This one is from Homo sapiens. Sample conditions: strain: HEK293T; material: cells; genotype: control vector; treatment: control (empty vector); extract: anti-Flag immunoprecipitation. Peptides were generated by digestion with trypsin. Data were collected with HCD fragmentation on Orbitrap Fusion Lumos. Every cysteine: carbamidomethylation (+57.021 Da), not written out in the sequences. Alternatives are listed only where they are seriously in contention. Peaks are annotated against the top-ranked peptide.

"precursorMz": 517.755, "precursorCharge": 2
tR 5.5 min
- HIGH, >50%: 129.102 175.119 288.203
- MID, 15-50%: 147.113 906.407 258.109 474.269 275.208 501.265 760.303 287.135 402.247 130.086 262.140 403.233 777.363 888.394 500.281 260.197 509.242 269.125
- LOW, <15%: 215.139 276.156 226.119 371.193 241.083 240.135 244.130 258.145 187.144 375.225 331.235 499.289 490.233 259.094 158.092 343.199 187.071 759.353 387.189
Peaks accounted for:
y1-H2O 129.10
y1-NH3 130.09
y1 147.11
b2-H2O 240.14
y2-H2O 244.13
b2 258.15
y2 262.14
b3 387.19
y4-H2O 501.27
prec-NH3^2 509.24
y6-H2O 759.35
y6 777.36
b7 888.39
y7 906.41
Candidates, best first:
* KEEEEKDK (almost certain, 99%)
PTMs: none; Elemental formula: C42H71N11O19; Share of listed intensity explained: 41%; Bond coverage: 5 of 7; Taxon: Homo sapiens; Stretches of unproven order: E4-K6